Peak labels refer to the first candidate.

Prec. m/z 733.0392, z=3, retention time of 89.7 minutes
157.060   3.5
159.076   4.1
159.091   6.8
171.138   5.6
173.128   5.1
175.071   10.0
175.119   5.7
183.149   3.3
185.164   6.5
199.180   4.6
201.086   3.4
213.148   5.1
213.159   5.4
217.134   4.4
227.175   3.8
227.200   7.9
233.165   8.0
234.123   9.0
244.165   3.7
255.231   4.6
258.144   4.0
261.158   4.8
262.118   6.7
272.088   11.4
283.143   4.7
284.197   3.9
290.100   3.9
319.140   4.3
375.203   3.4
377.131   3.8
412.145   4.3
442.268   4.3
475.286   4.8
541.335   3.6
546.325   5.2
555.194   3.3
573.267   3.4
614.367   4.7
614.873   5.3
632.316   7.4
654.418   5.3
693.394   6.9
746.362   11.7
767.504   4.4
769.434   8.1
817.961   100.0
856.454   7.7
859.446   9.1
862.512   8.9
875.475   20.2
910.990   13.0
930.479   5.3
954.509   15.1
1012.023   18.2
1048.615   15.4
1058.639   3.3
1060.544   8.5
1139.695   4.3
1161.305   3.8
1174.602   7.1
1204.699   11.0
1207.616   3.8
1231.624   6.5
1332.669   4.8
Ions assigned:
m/z 175.119: y1 +R
m/z 614.367: y10^2+
m/z 769.434: y12^2+ +FY
m/z 817.961: y13^2+ +P
m/z 875.475: y14^2+ +D
m/z 910.990: y15^2+ +A
m/z 954.509: y16^2+ +S
m/z 1012.023: y17^2+ +D
m/z 175.071: b2 +SS
m/z 290.100: b3 +D
m/z 377.131: b4 +S
m/z 157.060: b2-H2O
m/z 272.088: b3-H2O
m/z 159.076: SA internal
m/z 185.164: VI-CO internal
m/z 199.180: IL-CO internal
m/z 213.159: VI internal
m/z 227.175: IL internal
m/z 159.091: imm. W
m/z 614.873: y10^2+ M+1
Call: SSDSADPFYWIRVILASNR - probable
PTMs: none | Formula: C99H149N27O30 | Theoretical neutral mass: 2196.0964 Da | Cleavages seen: 8 of 18 | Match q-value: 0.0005 | Stretches of unproven order: F8-Y9, W10-N18
Probably mixed in: FIATDVWGTFGFYFASLQK (3+, m/z 733.37): b2 261.158, y4 475.286, y5 546.325, y6 693.394, y7 856.454, y9 1060.544, y10 1207.616

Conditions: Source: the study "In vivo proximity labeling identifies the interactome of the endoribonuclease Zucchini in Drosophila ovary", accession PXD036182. Organism of origin: Drosophila melanogaster. Sample details: material: ovary; genotype: transgenic Zucchini-TurboID; treatment: bait: Zucchini-TurboID; extract: streptavidin-enriched biotinylated peptides. Proteins were proteolysed with trypsin. These are HCD spectra acquired on Orbitrap Eclipse.